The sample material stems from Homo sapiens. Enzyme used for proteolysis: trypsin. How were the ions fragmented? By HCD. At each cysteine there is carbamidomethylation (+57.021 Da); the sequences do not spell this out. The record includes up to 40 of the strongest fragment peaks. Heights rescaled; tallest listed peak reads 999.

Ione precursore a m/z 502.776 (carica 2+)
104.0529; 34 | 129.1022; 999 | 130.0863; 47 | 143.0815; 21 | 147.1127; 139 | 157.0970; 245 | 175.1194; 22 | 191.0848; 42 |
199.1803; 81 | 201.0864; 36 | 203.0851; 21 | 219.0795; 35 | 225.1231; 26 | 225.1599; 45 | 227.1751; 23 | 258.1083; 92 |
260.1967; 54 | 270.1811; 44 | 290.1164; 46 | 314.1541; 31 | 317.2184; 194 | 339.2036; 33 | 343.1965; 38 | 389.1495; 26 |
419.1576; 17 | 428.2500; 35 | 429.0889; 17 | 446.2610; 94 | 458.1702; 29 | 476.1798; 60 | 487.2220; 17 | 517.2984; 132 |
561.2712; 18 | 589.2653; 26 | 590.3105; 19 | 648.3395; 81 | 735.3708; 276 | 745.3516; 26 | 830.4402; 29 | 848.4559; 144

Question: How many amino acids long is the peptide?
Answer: The peptide has 9 residues.

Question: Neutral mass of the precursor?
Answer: 1003.537 Da [(m/z − 1.00728) × 2].

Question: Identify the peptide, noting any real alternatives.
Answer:
1. [+43.0058]-ILSMAEGIK, probability 0.99

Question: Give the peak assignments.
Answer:
y1	147.1127
y2	260.1967
y3	317.2184
y4	446.2610
y5	517.2984
y6	648.3395
y7	735.3708
y8	848.4559
b1	157.0970
b2	270.1811
b7	745.3516
y1-NH3	130.0863
y4-H2O	428.2500
y8-H2O	830.4402
b3-H2O	339.2036
a1	129.1022
SM-CO internal	191.0848
AE internal	201.0864
MA internal	203.0851
SM internal	219.0795
AEG internal	258.1083
SMA internal	290.1164
MAEG internal	389.1495
SMAE internal	419.1576
imm(M)	104.0529

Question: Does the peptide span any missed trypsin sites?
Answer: None.

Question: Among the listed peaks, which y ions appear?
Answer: y1, y2, y3, y4, y5, y6, y7 and y8.

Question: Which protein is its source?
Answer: CDKN2A-interacting protein (CDKN2AIP, Q9NXV6), residues 100 to 108.

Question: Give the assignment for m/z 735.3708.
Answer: That peak, m/z 735.3708, is y7: the last 7 residues (SMAEGIK), charge 1+.